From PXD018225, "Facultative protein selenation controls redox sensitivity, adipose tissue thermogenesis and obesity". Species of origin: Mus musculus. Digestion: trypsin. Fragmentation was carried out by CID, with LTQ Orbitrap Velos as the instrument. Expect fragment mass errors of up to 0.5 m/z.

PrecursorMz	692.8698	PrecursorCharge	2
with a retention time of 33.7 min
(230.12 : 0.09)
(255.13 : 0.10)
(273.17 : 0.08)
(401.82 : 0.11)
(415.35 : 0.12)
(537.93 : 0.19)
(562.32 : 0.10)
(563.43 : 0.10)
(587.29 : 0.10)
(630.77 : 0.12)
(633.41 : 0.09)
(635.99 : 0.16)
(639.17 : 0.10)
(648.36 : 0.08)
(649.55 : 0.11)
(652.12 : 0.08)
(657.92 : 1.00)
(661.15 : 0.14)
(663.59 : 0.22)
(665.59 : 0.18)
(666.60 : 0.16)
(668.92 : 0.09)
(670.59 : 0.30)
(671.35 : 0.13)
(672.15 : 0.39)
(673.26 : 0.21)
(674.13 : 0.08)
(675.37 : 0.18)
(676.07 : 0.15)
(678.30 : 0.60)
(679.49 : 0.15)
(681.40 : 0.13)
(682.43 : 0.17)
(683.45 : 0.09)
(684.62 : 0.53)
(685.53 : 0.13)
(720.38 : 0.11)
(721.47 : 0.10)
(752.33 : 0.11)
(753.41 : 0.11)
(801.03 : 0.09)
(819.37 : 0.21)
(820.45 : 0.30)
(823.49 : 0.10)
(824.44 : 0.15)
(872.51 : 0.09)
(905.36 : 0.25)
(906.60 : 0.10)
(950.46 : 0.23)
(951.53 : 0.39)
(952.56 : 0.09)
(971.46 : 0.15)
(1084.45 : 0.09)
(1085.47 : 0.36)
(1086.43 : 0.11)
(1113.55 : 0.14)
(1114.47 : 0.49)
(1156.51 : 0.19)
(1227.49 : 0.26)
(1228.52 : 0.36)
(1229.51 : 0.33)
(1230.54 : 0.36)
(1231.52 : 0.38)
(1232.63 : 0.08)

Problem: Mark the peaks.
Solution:
752.33	y_6
823.49	y_7 +A
1084.45	y_9 +NF
415.35	b_2 +(tmt)-AN
562.32	b_3 +F
633.41	b_4 +A
720.38	b_5 +S
819.37	b_6 +V
950.46	b_7 +M
1113.55	b_8 +Y
255.13	y_2-NH3
648.36	y_5-NH3
273.17	a_1

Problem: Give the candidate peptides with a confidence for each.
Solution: (tmt)-ANFASVMYPR (99%)

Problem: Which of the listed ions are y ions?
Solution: y6, y7 and y9.

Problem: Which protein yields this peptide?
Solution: Dermatan-sulfate epimerase (Dse, Q8BLI4), residues 628 to 637.

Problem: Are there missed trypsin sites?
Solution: Zero missed sites.

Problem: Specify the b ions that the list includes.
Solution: b2, b3, b4, b5, b6, b7 and b8.